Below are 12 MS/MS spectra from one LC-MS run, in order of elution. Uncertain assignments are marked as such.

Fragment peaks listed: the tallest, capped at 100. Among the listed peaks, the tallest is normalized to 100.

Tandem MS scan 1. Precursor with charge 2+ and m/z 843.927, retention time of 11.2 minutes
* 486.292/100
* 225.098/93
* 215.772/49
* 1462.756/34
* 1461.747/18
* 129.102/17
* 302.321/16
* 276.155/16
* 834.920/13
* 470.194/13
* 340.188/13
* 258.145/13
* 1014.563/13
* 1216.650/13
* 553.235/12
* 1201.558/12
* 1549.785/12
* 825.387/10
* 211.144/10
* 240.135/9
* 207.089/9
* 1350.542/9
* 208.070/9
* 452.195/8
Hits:
* HSSSATTSGQQKPLEK with an M+1 precursor - high, 90%
Observed mass: 1685.839 Da (M+1 peak)
Assignments:
- y2, 276.155
- y4, 486.292
- y9, 1014.563
- y11, 1216.650
- y14, 1461.747
- b2, 225.098
- b5, 470.194
- y1-H2O, 129.102
- y2-H2O, 258.145
- b2-H2O, 207.089
- b5-H2O, 452.195
- b6-H2O, 553.235
- precursor-NH3^2, 834.920
- int(PL), 211.144
- int(PLE), 340.188
- y14 13C, 1462.756

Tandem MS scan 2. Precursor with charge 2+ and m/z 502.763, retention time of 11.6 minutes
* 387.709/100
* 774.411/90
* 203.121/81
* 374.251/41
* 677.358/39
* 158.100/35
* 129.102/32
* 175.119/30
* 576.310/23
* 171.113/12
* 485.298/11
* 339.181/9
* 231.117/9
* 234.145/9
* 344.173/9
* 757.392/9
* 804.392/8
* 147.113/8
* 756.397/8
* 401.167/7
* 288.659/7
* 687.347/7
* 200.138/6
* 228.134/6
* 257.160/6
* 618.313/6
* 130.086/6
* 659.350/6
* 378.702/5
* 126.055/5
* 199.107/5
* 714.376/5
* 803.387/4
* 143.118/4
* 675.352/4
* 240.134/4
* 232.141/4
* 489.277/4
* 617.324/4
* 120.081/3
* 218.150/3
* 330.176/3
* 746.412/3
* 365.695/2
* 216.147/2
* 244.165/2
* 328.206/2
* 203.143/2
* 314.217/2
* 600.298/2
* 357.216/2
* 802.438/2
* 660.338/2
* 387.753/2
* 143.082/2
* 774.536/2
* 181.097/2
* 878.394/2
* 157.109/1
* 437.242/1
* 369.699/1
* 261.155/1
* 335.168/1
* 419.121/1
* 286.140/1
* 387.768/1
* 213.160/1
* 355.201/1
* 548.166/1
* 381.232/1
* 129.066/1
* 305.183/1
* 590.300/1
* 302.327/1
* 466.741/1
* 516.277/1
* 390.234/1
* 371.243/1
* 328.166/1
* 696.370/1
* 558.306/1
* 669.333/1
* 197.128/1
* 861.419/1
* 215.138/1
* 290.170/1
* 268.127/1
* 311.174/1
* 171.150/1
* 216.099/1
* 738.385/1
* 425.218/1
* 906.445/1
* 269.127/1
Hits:
* MVPTSDK(me)GR - high, 85%
* anything else - very low, 15%
Observed mass: 1003.511 Da
Assignments:
- y1, 175.119
- y2, 232.141
- y3, 374.251
- y4, 489.277
- y5, 576.310
- y5^2, 288.659
- y6, 677.358
- y6^2, 339.181
- y7, 774.411
- y7^2, 387.709
- y8^2, 437.242
- b2, 231.117
- b3, 328.166
- y1-H2O, 157.109
- y5-H2O, 558.306
- y6-H2O, 659.350
- y6-NH3, 660.338
- y6-H2O^2, 330.176
- y7-H2O, 756.397
- y7-NH3, 757.392
- y7-H2O^2, 378.702
- a2, 203.121
- int(PT-CO), 171.113
- int(PT-H2O), 181.097
- int(VP), 197.128
- int(PT), 199.107
- int(K(me)G), 200.138
- int(PTS-H2O), 268.127
- int(PTS), 286.140
- int(PTSD), 401.167
- int(PTSDK(me)G), 600.298

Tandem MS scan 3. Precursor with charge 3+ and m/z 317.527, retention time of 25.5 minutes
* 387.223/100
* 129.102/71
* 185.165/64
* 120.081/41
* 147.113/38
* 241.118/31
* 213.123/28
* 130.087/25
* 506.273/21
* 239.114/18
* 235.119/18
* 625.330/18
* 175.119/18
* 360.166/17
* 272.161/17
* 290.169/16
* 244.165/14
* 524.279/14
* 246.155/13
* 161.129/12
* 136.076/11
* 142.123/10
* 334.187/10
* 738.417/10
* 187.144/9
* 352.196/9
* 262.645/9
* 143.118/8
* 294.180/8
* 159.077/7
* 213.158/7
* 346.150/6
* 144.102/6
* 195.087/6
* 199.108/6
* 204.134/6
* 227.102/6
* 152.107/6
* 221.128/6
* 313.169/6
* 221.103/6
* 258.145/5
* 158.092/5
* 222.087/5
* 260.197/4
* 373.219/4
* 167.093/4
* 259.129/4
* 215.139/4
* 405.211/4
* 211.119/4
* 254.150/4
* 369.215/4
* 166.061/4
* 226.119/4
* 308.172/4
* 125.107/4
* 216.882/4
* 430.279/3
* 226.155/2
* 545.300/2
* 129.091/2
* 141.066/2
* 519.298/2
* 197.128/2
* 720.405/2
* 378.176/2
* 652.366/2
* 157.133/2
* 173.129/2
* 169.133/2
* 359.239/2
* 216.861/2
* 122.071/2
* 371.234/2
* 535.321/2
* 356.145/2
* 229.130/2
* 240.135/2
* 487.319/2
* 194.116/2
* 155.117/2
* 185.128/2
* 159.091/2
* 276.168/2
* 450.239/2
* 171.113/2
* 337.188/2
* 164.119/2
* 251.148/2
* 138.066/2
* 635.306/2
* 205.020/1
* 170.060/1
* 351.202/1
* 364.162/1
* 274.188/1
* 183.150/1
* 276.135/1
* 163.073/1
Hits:
* LVLTHPE(me)K - high, 90%
Observed mass: 949.559 Da
Assignments:
- y1, 147.113
- y2, 290.169
- y3, 387.223
- y3^2, 194.116
- y4, 524.279
- y4^2, 262.645
- y5, 625.330
- y5^2, 313.169
- y6, 738.417
- b2, 213.158
- y1-H2O, 129.102
- y1-NH3, 130.087
- y2-H2O, 272.161
- y3-H2O, 369.215
- y4-H2O, 506.273
- y6-H2O, 720.405
- a2, 185.165
- int(LTH-H2O), 334.187
- int(LTH), 352.196
- int(HPE(me)-H2O), 360.166
- int(HPE(me)), 378.176

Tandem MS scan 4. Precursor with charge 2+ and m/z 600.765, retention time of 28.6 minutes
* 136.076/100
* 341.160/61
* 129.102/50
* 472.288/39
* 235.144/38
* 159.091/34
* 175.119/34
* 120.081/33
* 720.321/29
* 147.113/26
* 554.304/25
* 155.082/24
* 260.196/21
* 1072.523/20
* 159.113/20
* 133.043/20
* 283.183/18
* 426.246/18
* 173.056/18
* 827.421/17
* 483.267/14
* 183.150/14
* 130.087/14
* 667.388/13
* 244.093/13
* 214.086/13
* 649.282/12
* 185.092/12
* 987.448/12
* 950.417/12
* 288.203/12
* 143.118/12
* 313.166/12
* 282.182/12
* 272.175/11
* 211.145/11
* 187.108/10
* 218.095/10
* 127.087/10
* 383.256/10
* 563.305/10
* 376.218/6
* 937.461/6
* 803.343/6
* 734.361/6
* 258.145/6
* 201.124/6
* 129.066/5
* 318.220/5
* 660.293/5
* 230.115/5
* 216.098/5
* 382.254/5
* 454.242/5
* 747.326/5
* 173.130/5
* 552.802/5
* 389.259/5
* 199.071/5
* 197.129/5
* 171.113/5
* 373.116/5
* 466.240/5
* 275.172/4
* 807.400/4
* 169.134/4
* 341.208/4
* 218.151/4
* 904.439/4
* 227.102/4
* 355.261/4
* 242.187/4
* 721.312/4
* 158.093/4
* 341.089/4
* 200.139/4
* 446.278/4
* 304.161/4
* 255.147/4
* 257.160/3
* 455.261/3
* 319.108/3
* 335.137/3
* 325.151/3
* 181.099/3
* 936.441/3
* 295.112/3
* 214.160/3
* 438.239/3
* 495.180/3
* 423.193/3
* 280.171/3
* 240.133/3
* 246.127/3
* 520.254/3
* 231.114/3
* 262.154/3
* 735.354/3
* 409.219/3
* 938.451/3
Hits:
* DPC(cam)C(cam)LAGPGPR with an M+1 precursor - high, 90%
Observed mass: 1199.515 Da (M+1 peak)
Assignments:
- y1, 175.119
- y2, 272.175
- y4, 426.246
- y5, 483.267
- y6, 554.304
- y7, 667.388
- y8, 827.421
- y9, 987.448
- b3, 373.116
- y1-NH3, 158.093
- y2-NH3, 255.147
- y4-NH3, 409.219
- y5-NH3, 466.240
- a2, 185.092
- Imm-C(cam), 133.043

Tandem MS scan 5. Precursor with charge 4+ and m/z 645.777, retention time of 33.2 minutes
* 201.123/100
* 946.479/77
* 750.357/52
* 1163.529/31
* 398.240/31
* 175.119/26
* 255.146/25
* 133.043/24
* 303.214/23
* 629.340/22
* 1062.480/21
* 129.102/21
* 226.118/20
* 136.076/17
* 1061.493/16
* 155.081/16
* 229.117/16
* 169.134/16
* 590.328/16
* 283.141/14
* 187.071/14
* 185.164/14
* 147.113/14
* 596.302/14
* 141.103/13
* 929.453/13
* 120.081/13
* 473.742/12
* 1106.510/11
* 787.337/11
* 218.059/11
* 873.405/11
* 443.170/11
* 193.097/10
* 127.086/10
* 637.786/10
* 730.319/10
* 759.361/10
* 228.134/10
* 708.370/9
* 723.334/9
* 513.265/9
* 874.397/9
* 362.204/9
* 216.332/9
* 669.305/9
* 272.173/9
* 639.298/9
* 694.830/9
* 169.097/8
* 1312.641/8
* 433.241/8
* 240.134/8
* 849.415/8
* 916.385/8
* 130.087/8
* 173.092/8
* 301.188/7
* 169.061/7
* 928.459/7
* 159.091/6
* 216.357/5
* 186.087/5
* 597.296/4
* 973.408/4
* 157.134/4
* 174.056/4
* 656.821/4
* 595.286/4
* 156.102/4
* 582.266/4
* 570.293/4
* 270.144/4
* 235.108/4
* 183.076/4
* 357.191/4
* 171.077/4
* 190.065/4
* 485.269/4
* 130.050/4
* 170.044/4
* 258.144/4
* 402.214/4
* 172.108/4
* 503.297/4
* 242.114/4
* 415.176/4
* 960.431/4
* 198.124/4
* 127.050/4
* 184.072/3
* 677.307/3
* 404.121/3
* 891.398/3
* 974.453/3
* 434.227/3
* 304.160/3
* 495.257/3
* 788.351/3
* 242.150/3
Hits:
* APGSSLGC(cam)GEGC(cam)GPQGC(cam)PVC(cam)SAEKR with an M+2 precursor - very high, 99%
Observed mass: 2579.079 Da (M+2 peak)
Assignments:
- y1, 175.119
- y2, 303.214
- y4, 503.297
- y5, 590.328
- y6, 750.357
- y7, 849.415
- y8, 946.479
- y8^2, 473.742
- y9, 1106.510
- y10, 1163.529
- y10^2, 582.266
- y12^2, 694.830
- y13^2, 723.334
- b2, 169.097
- b3, 226.118
- b6, 513.265
- b7, 570.293
- b8, 730.319
- b9, 787.337
- b10, 916.385
- b11, 973.408
- y8-H2O, 928.459
- y8-NH3, 929.453
- y11-NH3^2, 637.786
- b6-H2O, 495.257
- a2, 141.103
- a3, 198.124
- a6, 485.269
- int(SLG-H2O), 240.134
- int(PGS), 242.114
- int(SLG), 258.144
- int(GPQ), 283.141
- int(GC(cam)GE), 404.121
- int(C(cam)GPQ), 443.170
- Imm-C(cam), 133.043

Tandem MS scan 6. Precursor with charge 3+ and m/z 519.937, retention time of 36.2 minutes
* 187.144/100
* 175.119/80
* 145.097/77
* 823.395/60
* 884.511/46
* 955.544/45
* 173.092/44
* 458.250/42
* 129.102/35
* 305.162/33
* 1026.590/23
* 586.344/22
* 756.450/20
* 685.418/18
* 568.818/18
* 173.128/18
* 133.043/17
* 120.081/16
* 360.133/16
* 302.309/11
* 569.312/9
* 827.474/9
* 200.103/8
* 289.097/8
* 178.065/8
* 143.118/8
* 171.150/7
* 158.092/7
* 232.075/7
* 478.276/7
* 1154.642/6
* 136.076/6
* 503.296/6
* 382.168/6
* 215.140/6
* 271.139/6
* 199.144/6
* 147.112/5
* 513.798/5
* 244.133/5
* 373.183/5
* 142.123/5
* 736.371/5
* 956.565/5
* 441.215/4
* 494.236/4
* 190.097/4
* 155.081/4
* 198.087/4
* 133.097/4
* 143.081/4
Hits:
* TAAC(cam)QAAGAAVKPWR - very high, 99%
Observed mass: 1556.789 Da
Assignments:
- y1, 175.119
- y3, 458.250
- y4, 586.344
- y5, 685.418
- y6, 756.450
- y7, 827.474
- y8, 884.511
- y9, 955.544
- y9^2, 478.276
- y10, 1026.590
- y10^2, 513.798
- y11, 1154.642
- b2, 173.092
- b3, 244.133
- y1-NH3, 158.092
- y4-NH3, 569.312
- b2-H2O, 155.081
- a2, 145.097
- int(AA), 143.081
- int(QA), 200.103
- int(AC(cam)), 232.075
- int(QAA), 271.139
- int(C(cam)Q), 289.097
- int(AC(cam)Q), 360.133
- Imm-C(cam), 133.043

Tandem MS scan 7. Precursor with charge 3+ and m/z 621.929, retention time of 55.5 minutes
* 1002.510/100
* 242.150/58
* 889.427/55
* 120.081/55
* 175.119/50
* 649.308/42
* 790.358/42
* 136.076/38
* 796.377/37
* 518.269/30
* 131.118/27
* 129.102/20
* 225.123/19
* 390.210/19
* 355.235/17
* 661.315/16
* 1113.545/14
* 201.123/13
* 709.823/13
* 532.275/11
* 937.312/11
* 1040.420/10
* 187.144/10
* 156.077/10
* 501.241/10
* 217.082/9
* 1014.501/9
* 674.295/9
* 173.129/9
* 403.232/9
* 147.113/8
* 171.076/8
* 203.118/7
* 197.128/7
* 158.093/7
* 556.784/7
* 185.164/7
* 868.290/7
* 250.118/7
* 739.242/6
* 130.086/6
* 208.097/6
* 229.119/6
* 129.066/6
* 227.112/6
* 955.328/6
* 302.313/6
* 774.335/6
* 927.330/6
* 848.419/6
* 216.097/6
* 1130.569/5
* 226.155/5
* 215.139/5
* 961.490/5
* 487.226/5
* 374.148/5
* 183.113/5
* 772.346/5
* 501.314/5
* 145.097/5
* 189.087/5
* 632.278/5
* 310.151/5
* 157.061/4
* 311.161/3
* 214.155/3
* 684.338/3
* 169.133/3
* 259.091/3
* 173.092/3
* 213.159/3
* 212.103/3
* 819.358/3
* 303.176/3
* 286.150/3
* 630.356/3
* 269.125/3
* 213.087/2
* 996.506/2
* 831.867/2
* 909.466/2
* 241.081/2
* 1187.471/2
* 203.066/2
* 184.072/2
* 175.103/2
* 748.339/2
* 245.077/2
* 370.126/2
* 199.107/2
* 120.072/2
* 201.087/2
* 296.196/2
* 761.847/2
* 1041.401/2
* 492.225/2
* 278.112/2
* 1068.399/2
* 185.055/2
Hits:
* GGSDEAAEESLFMQSQR with a sodium ion in place of a proton (+21.982 Da) (unlocalised) - high, 90%
Observed mass: 1862.765 Da
Assignments:
- y1, 175.119
- y2, 303.176
- y3, 390.210
- y4, 518.269
- y5, 649.308
- y6, 796.377
- y7, 909.466
- y8, 996.506
- y11^2, 674.295
- y12^2, 709.823
- y13^2, 774.335
- y14^2, 831.867
- b8, 739.242
- b9, 868.290
- b10, 955.328
- b11, 1068.399
- y1-NH3, 158.093
- y2-NH3, 286.150
- y4-NH3, 501.241
- y5-NH3, 632.278
- b3-H2O, 184.072
- b10-H2O, 937.312
- a10, 927.330
- a11, 1040.420
- Imm-F, 120.081

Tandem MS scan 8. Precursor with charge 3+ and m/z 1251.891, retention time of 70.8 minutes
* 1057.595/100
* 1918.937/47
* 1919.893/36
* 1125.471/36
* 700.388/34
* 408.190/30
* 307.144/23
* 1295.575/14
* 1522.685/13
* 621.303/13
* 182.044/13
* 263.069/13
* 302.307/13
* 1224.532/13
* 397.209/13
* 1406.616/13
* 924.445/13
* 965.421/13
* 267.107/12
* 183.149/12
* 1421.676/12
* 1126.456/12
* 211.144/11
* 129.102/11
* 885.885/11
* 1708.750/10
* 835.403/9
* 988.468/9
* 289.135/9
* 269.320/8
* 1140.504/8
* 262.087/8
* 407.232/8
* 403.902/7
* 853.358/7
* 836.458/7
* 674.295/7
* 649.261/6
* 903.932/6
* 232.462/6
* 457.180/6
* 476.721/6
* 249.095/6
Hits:
* DM(ox)TN(deam)GSC(cam)KPVNTFVHEPLADVQAVC(cam)SQENVTC(cam)K with an M+1 precursor - high, 90%
Observed mass: 3752.651 Da (M+1 peak)
Assignments:
- y2, 307.144
- y3, 408.190
- y5, 621.303
- y8, 965.421
- y9, 1125.471
- y10, 1224.532
- y11, 1295.575
- y13, 1522.685
- y15, 1708.750
- y17, 1918.937
- y25^2, 1421.676
- b2, 263.069
- b15^2, 853.358
- y1-H2O, 129.102
- y12-NH3, 1406.616
- int(PLAD), 397.209

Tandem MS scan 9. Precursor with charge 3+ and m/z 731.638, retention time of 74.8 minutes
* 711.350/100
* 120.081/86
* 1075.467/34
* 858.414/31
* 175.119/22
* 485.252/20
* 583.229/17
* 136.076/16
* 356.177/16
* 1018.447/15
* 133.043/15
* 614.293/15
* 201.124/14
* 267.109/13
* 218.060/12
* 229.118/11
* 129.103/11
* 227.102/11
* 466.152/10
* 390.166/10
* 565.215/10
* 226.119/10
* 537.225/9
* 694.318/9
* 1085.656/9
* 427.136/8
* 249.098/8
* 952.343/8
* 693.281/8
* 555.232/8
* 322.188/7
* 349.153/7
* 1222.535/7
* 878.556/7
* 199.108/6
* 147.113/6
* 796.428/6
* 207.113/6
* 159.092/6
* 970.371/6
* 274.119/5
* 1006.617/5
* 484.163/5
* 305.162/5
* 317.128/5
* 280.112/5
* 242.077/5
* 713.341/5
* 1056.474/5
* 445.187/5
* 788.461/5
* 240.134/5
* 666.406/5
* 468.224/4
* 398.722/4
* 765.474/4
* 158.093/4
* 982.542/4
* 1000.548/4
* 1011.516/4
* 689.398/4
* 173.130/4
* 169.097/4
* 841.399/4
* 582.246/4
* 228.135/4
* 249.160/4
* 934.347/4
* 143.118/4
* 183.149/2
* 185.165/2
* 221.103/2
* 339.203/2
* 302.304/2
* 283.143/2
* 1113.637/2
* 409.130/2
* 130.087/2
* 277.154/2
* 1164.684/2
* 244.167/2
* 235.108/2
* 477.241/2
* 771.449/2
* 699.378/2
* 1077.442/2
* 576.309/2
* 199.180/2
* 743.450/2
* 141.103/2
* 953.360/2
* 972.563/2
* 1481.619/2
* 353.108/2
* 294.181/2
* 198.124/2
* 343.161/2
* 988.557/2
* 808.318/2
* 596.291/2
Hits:
* EHC(cam)GVQN(deam)GSFGC(cam)FPEYFR with an M+1 precursor - high, 90%
Observed mass: 2191.892 Da (M+1 peak)
Assignments:
- y1, 175.119
- y2, 322.188
- y3, 485.252
- y4, 614.293
- y5, 711.350
- y5^2, 356.177
- y6, 858.414
- y7, 1018.447
- y8, 1075.467
- y9, 1222.535
- y12, 1481.619
- b2, 267.109
- b3, 427.136
- b4, 484.163
- b5, 583.229
- b9, 970.371
- y1-NH3, 158.093
- y2-NH3, 305.162
- y3-NH3, 468.224
- y5-NH3, 694.318
- b2-H2O, 249.098
- b3-H2O, 409.130
- b4-H2O, 466.152
- b5-H2O, 565.215
- b6-H2O, 693.281
- a5, 555.232
- int(PE-CO), 199.108
- int(SF-CO), 207.113
- int(C(cam)G), 218.060
- int(PE), 227.102
- int(VQ), 228.135
- int(SF), 235.108
- int(C(cam)GV), 317.128
- int(VQN(deam)), 343.161
- int(GSFG), 349.153
- int(PEY), 390.166
- int(C(cam)GVQ), 445.187
- Imm-F, 120.081
- Imm-C(cam), 133.043
- Imm-Y, 136.076

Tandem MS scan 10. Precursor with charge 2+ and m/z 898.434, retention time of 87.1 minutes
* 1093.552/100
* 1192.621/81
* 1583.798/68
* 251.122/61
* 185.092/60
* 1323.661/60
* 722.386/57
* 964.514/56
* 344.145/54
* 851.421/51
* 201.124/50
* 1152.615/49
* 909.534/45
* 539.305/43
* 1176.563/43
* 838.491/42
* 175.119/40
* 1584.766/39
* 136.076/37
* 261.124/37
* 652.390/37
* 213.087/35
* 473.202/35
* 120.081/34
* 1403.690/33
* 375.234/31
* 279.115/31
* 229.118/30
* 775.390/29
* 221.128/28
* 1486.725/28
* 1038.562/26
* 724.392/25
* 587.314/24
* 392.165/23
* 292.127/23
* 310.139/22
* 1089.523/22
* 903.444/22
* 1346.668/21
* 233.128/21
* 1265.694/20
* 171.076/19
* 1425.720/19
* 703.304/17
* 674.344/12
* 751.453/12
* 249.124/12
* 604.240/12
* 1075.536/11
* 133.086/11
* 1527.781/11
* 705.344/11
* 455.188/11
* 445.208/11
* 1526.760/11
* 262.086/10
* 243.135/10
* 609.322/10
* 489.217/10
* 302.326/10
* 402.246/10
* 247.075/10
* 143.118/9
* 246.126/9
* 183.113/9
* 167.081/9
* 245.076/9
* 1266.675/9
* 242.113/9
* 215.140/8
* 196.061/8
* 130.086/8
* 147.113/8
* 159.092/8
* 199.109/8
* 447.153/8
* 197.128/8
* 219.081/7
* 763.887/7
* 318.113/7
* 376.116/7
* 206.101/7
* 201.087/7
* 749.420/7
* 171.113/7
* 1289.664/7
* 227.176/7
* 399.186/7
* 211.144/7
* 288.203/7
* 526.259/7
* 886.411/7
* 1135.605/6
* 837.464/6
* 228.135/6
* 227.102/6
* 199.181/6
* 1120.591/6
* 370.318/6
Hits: not identified
Observed mass: 1794.853 Da

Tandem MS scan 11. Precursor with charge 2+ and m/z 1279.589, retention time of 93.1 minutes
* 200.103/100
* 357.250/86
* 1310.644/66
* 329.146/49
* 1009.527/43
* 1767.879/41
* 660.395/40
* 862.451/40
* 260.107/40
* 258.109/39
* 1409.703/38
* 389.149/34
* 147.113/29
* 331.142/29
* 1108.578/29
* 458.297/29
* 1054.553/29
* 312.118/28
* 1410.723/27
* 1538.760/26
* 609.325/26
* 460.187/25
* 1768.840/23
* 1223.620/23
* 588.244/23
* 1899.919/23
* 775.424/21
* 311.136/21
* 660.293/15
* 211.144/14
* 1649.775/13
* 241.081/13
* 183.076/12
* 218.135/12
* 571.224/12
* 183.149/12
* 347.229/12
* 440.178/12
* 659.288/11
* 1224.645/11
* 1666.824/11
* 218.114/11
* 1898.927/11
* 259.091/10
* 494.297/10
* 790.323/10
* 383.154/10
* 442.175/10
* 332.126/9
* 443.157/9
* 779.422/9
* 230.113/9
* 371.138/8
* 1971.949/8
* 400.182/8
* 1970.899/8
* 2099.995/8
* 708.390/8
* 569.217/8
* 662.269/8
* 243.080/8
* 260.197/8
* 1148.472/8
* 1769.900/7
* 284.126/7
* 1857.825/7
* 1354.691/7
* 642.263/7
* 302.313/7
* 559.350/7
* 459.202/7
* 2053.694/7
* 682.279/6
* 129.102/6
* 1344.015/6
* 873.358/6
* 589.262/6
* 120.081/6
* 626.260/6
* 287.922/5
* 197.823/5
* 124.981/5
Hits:
* AQMQEAMTQEVSDVFSDTTTPIK with an M+1 precursor - high, 90%
Observed mass: 2557.163 Da (M+1 peak)
Assignments:
- y1, 147.113
- y2, 260.197
- y3, 357.250
- y4, 458.297
- y5, 559.350
- y6, 660.395
- y7, 775.424
- y8, 862.451
- y9, 1009.527
- y10, 1108.578
- y11, 1223.620
- y12, 1310.644
- y13, 1409.703
- y14, 1538.760
- y15, 1666.824
- y16, 1767.879
- y17, 1898.927
- b2, 200.103
- b3, 331.142
- b4, 459.202
- b5, 588.244
- b6, 659.288
- b7, 790.323
- b10, 1148.472
- y1-H2O, 129.102
- y15-NH3, 1649.775
- b2-NH3, 183.076
- b4-NH3, 442.175
- b5-NH3, 571.224
- b6-NH3, 642.263
- b8-H2O, 873.358
- int(PI-CO), 183.149
- int(PI), 211.144
- int(TQ), 230.113
- int(QE), 258.109
- int(QM), 260.107
- int(QEA-H2O), 311.136
- int(QEA), 329.146
- int(EAM), 332.126
- int(MQE-H2O), 371.138
- int(MQE), 389.149
- int(MQEA), 460.187
- Imm-F, 120.081
- b6 13C, 660.293
- y17 13C, 1899.919

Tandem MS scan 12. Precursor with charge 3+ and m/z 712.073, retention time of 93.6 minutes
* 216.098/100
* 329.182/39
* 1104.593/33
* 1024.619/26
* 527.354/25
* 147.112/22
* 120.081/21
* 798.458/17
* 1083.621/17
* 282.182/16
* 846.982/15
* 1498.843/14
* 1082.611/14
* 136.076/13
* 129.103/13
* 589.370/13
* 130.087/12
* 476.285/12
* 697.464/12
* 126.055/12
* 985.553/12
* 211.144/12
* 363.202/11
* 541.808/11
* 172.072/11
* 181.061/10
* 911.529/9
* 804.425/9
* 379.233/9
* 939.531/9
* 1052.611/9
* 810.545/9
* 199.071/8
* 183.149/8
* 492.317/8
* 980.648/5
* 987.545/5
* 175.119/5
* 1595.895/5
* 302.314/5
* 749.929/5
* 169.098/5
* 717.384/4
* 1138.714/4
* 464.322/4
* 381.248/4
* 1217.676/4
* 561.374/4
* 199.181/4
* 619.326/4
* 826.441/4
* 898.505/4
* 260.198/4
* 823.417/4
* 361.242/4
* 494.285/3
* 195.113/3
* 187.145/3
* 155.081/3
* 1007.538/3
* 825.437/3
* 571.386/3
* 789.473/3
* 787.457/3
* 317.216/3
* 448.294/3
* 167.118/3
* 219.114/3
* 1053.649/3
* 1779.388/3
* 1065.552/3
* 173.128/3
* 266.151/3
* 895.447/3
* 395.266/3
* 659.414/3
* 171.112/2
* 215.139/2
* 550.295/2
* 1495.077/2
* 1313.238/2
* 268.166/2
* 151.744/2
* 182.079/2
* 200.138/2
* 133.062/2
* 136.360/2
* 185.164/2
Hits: no confident match
Observed mass: 2133.197 Da

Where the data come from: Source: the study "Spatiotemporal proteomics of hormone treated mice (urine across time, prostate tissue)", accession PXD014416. The sample was sourced from Mus musculus. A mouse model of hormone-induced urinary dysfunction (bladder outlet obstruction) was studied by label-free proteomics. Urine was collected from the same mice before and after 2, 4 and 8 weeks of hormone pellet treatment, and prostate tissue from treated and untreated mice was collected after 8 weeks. Recorded for this sample: material: prostate; treatment: untreated; time: 8 weeks. Peptides were generated by digestion with trypsin. Which instrument and fragmentation? Q Exactive and HCD.